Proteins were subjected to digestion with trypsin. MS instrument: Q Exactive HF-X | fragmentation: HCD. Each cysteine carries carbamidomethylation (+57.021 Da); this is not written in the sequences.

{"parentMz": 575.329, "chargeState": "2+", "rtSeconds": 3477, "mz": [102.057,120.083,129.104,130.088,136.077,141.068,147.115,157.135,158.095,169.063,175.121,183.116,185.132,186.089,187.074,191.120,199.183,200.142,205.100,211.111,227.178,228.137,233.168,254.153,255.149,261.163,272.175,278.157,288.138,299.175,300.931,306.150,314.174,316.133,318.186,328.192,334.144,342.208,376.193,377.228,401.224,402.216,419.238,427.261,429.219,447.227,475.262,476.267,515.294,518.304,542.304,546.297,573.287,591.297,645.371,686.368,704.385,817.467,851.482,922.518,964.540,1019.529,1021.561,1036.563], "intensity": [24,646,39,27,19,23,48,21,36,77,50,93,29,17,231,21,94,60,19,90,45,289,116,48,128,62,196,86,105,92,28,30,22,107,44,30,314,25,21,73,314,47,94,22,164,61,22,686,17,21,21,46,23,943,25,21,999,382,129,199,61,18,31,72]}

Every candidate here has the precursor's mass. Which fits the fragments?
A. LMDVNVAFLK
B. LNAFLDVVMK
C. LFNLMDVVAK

Final answer: B, LNAFLDVVMK.

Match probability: 0.99
Explained peaks: {"120.08": "imm. F", "129.10": "y1-H2O", "130.09": "y1-NH3", "147.12": "y1", "200.14": "a2", "211.11": "b2-NH3", "228.14": "b2", "278.16": "y2", "299.18": "b3", "314.17": "int DVV", "328.19": "int LDV", "376.19": "int FLD", "377.23": "y3", "427.26": "int LDVV", "429.22": "b4-NH3", "475.26": "int FLDV", "542.30": "b5-NH3", "851.48": "y7", "922.52": "y8", "1019.53": "y9-NH3", "1036.56": "y9"}
Probable co-eluting peptide: EGFLLDGFPR/2 at m/z 575.80, with y1 175.12, b2 187.07, y2 272.18, b3 334.14, b4 447.23, y4 476.27, y5 591.30, y6 704.39, y7 817.47, y8 964.54, y9 1021.56